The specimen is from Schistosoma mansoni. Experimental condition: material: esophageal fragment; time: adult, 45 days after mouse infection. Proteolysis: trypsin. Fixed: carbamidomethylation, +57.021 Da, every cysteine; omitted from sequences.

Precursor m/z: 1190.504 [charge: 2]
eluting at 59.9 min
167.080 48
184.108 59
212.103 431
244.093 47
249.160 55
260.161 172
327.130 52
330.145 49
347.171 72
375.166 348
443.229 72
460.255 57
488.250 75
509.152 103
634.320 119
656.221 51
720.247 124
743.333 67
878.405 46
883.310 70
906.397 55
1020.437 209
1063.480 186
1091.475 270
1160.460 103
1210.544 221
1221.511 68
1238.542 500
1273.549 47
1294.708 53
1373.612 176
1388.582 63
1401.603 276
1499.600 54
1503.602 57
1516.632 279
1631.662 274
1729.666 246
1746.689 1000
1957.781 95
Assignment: NEDLDRYNAFYDDDPNYIQ 99%
Modifications: none; Chemical formula: C104H142N26O39; Matched intensity: 85%; Cleavages seen: 12 of 18; Protein match: Neuropeptide-Like Protein (G4VFZ4); Location: 33-51; Termini: one end was not made by the enzyme
Fragment matches: 184.11 [internal PN-CO], 212.10 [internal PN], 244.09 [b2+], 260.16 [y2+], 327.13 [internal DPN], 375.17 [internal PNY], 488.25 [internal PNYI], 509.15 [internal YDDD], 634.32 [y5+], 743.33 [b6+], 878.41 [a7+], 906.40 [b7+], 1020.44 [b8+], 1063.48 [a9+], 1091.48 [b9+], 1210.54 [a10+], 1221.51 [b10-NH3+], 1238.54 [b10+], 1373.61 [a11+], 1401.60 [b11+], 1499.60 [b12-NH3+], 1516.63 [b12+], 1631.66 [b13+], 1729.67 [b14-NH3+], 1746.69 [b14+], 1957.78 [b16+]